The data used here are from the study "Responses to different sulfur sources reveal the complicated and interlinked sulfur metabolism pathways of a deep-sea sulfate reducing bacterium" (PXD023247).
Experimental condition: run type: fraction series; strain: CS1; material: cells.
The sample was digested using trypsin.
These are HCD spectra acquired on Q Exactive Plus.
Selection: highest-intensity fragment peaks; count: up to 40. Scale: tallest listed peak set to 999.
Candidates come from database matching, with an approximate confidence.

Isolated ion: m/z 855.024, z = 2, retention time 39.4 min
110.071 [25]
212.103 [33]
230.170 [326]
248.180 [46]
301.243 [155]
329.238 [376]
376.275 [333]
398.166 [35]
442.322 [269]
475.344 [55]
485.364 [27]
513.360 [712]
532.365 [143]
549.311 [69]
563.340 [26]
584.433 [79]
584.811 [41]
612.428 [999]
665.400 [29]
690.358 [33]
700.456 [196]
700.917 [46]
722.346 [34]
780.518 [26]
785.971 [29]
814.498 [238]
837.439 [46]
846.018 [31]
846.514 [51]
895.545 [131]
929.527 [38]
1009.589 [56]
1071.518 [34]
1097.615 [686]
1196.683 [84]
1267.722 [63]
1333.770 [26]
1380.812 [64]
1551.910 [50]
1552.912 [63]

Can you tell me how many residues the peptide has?
Peptide length = 13 residues.

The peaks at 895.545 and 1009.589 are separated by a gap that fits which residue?
Gap of 114.044 observed, consistent with residue mass 114.043 for asparagine (N).

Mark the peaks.
mz,ion
376.275,y1 +K(+229.16)
475.344,y2 +V
532.365,y3 +G
700.456,y5 +PA
814.498,y6 +N
929.527,y7 +D
1097.615,y9 +PA
549.311,y9(2+)
1196.683,y10 +V
1267.722,y11 +A
1380.812,y12 +L
329.238,b1 +(+229.16)-V
442.322,b2 +L
513.360,b3 +A
612.428,b4 +V
780.518,b6 +PA
895.545,b7 +D
1009.589,b8 +N
1333.770,b12
301.243,a1
485.364,a3
584.433,a4
846.018,precursor-18(2+)
846.514,precursor-17(2+)
212.103,int. NP
398.166,int. PADN
230.170,cleaved tag

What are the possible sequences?
(+229.16)-VLAVPADNPAGVK(+229.16)
Chance of being right: 0.99

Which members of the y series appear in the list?
y1, y2, y3, y5, y6, y7, y9, y10, y11 and y12.